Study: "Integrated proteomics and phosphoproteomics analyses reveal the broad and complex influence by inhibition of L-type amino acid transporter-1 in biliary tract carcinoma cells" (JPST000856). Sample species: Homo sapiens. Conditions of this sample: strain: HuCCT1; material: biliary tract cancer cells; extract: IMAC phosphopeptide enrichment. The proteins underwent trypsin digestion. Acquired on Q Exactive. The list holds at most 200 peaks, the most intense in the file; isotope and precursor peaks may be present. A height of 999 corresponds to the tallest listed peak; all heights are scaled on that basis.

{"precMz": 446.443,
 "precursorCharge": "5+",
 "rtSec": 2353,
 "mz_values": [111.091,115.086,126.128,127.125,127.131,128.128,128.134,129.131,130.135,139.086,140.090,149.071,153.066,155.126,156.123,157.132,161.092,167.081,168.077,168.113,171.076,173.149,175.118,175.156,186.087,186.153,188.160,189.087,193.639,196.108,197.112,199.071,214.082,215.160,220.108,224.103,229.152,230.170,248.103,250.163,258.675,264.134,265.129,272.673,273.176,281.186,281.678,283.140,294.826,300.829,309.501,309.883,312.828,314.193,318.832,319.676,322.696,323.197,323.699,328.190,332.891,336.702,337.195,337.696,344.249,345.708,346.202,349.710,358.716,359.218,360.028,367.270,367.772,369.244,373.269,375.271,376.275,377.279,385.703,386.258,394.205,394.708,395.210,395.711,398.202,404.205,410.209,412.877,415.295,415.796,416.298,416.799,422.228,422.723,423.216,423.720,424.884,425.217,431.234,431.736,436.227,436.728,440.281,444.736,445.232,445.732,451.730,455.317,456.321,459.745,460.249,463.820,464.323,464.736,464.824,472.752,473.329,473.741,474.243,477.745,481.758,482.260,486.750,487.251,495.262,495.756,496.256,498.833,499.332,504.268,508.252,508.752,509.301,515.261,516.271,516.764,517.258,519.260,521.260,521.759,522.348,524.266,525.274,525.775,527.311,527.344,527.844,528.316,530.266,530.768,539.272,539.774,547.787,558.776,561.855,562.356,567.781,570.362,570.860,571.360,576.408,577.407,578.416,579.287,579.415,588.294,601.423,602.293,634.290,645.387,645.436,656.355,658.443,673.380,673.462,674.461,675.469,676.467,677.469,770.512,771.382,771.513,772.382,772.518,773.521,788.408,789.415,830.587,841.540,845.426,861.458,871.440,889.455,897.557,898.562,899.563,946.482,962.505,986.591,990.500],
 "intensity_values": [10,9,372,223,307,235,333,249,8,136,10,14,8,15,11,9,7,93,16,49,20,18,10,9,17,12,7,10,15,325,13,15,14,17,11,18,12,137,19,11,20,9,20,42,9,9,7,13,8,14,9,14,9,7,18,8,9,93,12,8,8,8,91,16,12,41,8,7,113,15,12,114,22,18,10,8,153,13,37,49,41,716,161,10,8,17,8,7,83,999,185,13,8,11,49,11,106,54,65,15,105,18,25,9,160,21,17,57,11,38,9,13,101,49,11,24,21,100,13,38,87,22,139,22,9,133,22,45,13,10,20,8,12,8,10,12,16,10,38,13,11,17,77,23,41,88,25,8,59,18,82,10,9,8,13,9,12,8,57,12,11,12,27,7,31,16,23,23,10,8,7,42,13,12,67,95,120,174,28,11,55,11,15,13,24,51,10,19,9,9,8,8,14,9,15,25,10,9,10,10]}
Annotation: 415.80 is y3++; 394.71 is b5++; 126.13 is reporter ion; 128.13 is reporter ion; 127.13 is reporter ion; 129.13 is reporter ion; 128.13 is reporter ion; 127.13 is reporter ion; 416.30 is y3++ M+1; 395.21 is b5++ M+1; 376.28 is y1; 486.75 is b7-H2O++; 230.17 is cleaved tag; 495.76 is b7++; 367.27 is y2++; 436.23 is b6-H2O++; 464.32 is y4++; 337.20 is b4++; 527.34 is y6-H3PO4++; 539.27 is b8++; 530.27 is b8-H2O++; 455.32 is PK[+229.1629] internal; 570.86 is y7-H3PO4++; 771.38 is b5-NH3; 788.41 is b5; 498.83 is y5-H3PO4++; 272.67 is b3++; 656.36 is b4-NH3; 527.31 is b3-NH3; 385.70 is b5-H2O++; 440.28 is b2-NH3; 527.84 is y6-H3PO4++ M+1; 602.29 is b10-H3PO4++; 487.25 is b7-H2O++ M+1; 367.77 is y2++ M+1; 496.26 is b7++ M+1; 171.08 is TS-H2O internal; 830.59 is y3; 436.73 is b6-H2O++ M+1; 530.77 is b8-H2O++ M+1; 337.70 is b4++ M+1; 193.64 is b1++; 772.38 is b5-NH3 M+1; 309.88 is y4+++; 889.46 is b6; 416.80 is y3++ M+2; 499.33 is y5-H3PO4++ M+1; 377.28 is y1 M+1; 571.36 is y7-H3PO4++ M+1; 673.38 is b4; 567.78 is b9++; 464.82 is y4++ M+1; 456.32 is PK[+229.1629] internal M+1; 789.42 is b5 M+1; 539.77 is b8++ M+1; 189.09 is TS internal; 395.71 is b5++ M+2; 990.50 is b7; 273.18 is b3++ M+1; 962.51 is a7; 558.78 is b9-H2O++; 328.19 is b4-H2O++; 871.44 is b6-H2O; 130.14 is reporter ion; 645.39 is a4; 528.32 is b3-NH3 M+1; 861.46 is a6; 161.09 is TS-CO internal
Rank 1: [+229.1629]-RASEDTTSGS[+79.9663]PPK[+229.1629]K[+229.1629] (very strong)
Monoisotopic mass: 2227.1818 Da
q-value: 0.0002
Protein match: Apoptosis inhibitor 5 (API5, Q9BZZ5)
Residues: 455-468
Observed mass: 2227.179 Da